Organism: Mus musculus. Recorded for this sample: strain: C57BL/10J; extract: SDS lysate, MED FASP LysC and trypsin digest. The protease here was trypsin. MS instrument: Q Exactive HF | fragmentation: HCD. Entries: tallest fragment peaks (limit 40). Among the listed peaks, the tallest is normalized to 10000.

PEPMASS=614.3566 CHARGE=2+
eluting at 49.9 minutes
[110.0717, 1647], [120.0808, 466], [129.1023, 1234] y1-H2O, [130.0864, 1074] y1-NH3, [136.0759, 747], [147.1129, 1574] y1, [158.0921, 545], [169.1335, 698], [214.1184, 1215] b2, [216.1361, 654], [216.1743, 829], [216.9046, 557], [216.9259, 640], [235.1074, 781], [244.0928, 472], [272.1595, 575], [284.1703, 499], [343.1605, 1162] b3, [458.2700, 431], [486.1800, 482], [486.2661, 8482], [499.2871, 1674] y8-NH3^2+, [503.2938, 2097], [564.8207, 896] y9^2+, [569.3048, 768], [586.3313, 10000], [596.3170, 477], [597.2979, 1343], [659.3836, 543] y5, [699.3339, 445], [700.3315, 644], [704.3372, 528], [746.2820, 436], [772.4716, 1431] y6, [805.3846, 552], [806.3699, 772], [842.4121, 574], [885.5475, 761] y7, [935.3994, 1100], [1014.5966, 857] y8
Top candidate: VNEILNRLEK
Match confidence: 0.99
Molecular formula: C53H94N16O17; Monoisotopic mass: 1226.6983 Da; Intensity explained: 25%; Bonds covered: 6 of 9; Observed mass: 1226.699 Da; Order taken from the database: N6-E9